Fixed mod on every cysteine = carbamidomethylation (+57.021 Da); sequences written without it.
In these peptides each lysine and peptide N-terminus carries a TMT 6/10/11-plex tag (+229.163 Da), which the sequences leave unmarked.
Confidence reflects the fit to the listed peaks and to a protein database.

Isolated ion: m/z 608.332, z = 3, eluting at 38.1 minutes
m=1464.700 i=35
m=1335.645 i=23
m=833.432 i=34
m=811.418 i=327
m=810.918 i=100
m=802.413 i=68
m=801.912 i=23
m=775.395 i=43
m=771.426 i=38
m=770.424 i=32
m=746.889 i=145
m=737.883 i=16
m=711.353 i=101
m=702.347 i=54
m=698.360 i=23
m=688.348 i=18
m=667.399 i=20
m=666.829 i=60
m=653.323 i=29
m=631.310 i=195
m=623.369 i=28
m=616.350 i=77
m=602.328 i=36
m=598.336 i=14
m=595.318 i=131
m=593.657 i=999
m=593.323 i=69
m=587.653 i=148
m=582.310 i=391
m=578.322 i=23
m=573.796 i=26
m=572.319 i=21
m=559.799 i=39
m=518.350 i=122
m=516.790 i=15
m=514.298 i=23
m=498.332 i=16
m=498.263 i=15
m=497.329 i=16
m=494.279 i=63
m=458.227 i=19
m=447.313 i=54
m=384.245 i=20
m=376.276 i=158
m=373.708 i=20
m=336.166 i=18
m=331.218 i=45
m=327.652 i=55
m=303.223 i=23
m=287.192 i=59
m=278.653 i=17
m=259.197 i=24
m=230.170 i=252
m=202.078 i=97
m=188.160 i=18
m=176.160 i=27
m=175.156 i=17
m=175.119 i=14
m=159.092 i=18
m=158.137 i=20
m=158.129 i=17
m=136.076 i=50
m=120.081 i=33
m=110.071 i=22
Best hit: TPPAAIQLMDAAK, carrying a calcium ion in place of two protons (+37.947 Da) at an undetermined site [very likely]
Peak labels: 230.170: cleaved tag | 303.223: a1+ | 327.652: y4-NH3++ | 331.218: b1+ | 336.166: y4++ | 376.276: y1+ | 447.313: y2+ | 458.227: y6++ | 497.329: a3+ | 498.263: y12+++ | 518.350: y3+ | 602.328: prec-H2O+++ | 667.399: b5+ | 698.360: y11++ | 737.883: y12-H2O++ | 746.889: y12++

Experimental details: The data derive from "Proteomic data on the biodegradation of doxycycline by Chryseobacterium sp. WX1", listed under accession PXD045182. organism=Chryseobacterium sp. P567. Recorded for this sample: strain: WX1; material: cells; time: 24 h; medium: doxycycline degradation medium. Protein cleavage by trypsin. Instrument used: Orbitrap Exploris 480. Fragmentation used: HCD.